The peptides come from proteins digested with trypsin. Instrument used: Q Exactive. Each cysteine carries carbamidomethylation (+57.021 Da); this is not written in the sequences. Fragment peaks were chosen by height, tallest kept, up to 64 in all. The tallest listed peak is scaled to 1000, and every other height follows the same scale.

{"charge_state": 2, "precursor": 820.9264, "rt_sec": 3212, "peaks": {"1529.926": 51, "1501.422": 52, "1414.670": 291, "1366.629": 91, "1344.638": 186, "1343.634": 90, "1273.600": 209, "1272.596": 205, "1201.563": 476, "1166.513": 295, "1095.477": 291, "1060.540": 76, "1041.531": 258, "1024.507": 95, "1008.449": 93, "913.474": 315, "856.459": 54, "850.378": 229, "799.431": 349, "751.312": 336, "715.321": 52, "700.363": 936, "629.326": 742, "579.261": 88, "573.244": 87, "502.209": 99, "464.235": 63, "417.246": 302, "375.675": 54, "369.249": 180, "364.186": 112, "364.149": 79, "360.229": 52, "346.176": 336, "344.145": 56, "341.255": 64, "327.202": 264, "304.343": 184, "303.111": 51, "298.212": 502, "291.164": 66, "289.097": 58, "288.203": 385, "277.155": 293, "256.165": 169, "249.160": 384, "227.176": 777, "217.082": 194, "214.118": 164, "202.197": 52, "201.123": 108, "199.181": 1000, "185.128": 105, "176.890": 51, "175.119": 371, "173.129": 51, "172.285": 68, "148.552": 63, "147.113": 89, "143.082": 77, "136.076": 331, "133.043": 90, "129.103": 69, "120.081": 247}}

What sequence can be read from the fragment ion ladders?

In neutral form, the 2+ precursor at m/z 820.9264 has a mass of 1639.838 Da.

We read the y series from the C-terminus, starting from water plus a proton (19.018):
y1 175.119: +156.101 = R
y2 288.203: +113.084 = L/I
y3 417.246: +129.043 = E
y5 629.326: +212.080 = a gap, perhaps D + P
y6 700.363: +71.037 = A
y7 799.431: +99.068 = V
y8 913.474: +114.043 = N
y9 1041.531: +128.057 = Q
y10 1201.563: +160.032 = C(+57.02)
y11 1272.596: +71.033 = A
y12 1343.634: +71.038 = A
y13 1414.670: +71.036 = A
Between the last y ion and the whole peptide (MH+): 226.18 = possibly L/I + L/I

b series, read from the N-terminus, beginning at a proton (1.007):
b2 227.176: +226.169 = possibly L/I + L/I
b3 298.212: +71.036 = A
b4 369.249: +71.037 = A

What the steps support is (226.169 Da)AAACQNVA(212.080 Da)ELR; they leave the rest open. Each L may be isoleucine.

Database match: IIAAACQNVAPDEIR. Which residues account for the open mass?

226.169 = II (calculated 226.168)
212.080 = PD (calculated 212.080)
Calculated mass 1639.835 Da; observed 1639.838 Da.

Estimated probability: 99%
Fragment ions:
* 133.043 = imm. C(cam)
* 143.082 = internal-AA
* 175.119 = y1
* 185.128 = internal-IA
* 199.181 = a2
* 214.118 = internal-NV
* 227.176 = b2
* 256.165 = internal-IAA
* 288.203 = y2
* 289.097 = internal-CQ
* 298.212 = b3
* 303.111 = internal-AAC
* 327.202 = internal-IAAA
* 341.255 = a4
* 369.249 = b4
* 417.246 = y3
* 502.209 = internal-CQNV
* 629.326 = y5
* 700.363 = y6
* 799.431 = y7
* 913.474 = y8
* 1024.507 = y9-NH3
* 1041.531 = y9
* 1201.563 = y10
* 1272.596 = y11
* 1273.600 = y11+i
* 1343.634 = y12
* 1414.670 = y13
Probable second peptide in the scan: LYSIASSAVGDDETSK, 2+, precursor 821.90. Ions: y1 147.113, b2 277.155, b3 364.186, y4 464.235, y5 579.261, y7 751.312, y8 850.378, y10 1008.449, y11 1095.477, y12 1166.513, y14 1366.629